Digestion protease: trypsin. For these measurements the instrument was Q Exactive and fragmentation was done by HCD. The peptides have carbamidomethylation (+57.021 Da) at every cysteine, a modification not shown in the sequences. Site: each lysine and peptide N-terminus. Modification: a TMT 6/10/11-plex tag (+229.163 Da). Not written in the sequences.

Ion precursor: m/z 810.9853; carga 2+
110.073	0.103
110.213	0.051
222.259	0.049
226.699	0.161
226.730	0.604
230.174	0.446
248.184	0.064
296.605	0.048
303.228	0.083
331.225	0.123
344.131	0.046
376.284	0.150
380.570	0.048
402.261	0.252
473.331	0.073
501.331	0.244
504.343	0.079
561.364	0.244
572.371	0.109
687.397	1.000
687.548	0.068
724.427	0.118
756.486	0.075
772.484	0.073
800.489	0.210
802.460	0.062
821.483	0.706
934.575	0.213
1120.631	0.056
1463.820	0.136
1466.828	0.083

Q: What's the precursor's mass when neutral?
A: It is 1619.956 Da, since (m/z − 1.00728) × 2 gives that value.

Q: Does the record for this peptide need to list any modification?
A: None.

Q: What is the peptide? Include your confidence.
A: {"TAVADIPYGGAK": "99%"}

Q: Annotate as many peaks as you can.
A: whole tag 230.174 | a1 303.228 | b1 331.225 | y1 376.284 | b2 402.261 | a3 473.331 | b3 501.331 | y3 504.343 | y4 561.364 | b4 572.371 | b5 687.397 | y5 724.427 | a6 772.484 | b6 800.489 | precursor-NH3 2+ 802.460 | y6 821.483 | y7 934.575 | y9 1120.631

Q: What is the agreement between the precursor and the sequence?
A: Calculated m/z 810.9717 implies an error of +16.8 ppm.